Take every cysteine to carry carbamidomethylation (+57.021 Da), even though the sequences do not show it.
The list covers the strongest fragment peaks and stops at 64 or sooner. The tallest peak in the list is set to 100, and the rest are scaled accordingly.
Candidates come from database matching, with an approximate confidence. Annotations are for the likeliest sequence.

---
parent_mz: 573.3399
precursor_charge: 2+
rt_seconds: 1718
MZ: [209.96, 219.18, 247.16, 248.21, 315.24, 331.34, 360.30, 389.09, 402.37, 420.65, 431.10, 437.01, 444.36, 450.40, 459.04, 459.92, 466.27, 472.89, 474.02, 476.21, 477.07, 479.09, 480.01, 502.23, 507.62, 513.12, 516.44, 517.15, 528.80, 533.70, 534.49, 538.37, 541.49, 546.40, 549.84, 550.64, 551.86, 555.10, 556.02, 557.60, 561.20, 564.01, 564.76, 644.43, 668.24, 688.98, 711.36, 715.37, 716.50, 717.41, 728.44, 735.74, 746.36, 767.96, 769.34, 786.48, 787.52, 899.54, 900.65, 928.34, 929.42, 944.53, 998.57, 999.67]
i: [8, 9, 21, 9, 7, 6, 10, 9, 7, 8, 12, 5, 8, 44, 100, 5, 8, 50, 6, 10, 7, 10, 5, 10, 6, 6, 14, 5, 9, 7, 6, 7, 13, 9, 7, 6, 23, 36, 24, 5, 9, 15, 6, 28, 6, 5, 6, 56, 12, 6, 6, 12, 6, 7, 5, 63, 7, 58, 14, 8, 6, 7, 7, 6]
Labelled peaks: 331.34 (y(3)), 402.37 (y(4)), 516.44 (y(5)), 644.43 (y(6)), 715.37 (y(7)), 786.48 (y(8)), 899.54 (y(9)), 450.40 (y(9)++), 998.57 (y(10)), 247.16 (b(2)), 360.30 (b(3)), 431.10 (b(4)), 502.23 (b(5)), 928.34 (b(9)), 769.34 (y(8)-NH3), 219.18 (a(2)), 716.50 (y(7) M+1), 900.65 (y(9) M+1)
Peptide: FVIAAQNAIAK
Probability correct: 99%
Molecular formula: C53H88N14O14; Error: +4.2 ppm; Share of listed intensity explained: 42%; Taxon: Trypanosoma brucei

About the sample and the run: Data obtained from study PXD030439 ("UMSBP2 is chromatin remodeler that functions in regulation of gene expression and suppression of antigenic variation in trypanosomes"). Sample from Trypanosoma brucei. Recorded for this sample: material: cell lysate; treatment: affinity pull-down with TbUMSBP2 bait; extract: high-salt eluate, SDS-PAGE gel band, tryptic digest. Enzyme: trypsin. Spectra were acquired by CID fragmentation; the instrument was LTQ Orbitrap. Fragment m/z values are accurate only to about 0.5.